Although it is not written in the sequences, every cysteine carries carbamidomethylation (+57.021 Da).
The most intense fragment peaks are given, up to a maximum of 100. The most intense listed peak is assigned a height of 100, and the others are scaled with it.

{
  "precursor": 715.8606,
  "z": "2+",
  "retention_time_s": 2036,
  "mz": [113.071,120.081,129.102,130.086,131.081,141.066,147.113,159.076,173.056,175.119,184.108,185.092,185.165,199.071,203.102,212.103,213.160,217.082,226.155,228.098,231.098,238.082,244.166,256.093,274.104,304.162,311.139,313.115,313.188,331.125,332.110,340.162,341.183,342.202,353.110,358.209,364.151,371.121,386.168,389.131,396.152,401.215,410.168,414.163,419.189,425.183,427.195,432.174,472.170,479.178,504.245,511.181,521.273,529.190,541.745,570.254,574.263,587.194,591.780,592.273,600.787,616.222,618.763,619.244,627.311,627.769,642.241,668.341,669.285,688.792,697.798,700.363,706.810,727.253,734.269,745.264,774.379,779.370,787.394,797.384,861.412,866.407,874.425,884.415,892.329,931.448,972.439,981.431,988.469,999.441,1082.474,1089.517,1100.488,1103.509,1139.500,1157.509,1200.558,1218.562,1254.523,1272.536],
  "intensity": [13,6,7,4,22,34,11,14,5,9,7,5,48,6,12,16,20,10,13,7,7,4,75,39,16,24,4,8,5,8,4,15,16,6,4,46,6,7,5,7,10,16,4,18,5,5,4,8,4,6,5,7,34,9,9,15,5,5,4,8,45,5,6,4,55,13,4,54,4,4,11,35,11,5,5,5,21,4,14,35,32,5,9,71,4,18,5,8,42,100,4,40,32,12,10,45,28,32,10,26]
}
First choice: VIETGGSSPALDER
Probability: 0.99
Mods: none | Chemical formula: C59H99N17O24 | Calculated mass: 1429.7049 Da | Bonds covered: 10 of 13 | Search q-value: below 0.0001 | Protein match: AIG1-type G domain-containing protein (KIW84_014572, A0A9D5GZA4) | Location: 393-406 | Species: Pisum sativum | Measured neutral mass: 1429.707 Da
Fragment matches:
ion	m/z
y1	175.12
y2	304.16
y3	419.19
y6	700.36
y7	787.39
y8	874.43
y9	931.45
y10	988.47
y11	1089.52
y12	1218.56
b2	213.16
b3	342.20
y12-H2O	1200.56
a2	185.17

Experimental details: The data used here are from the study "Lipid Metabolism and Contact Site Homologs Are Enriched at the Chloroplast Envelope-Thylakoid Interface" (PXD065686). Sample source (organism): Lathyrus oleraceus. Experimental condition: material: chloroplast membrane fraction; extract: sucrose gradient membrane fraction, in-gel tryptic digest. The digestion used trypsin. The data come from Orbitrap Eclipse.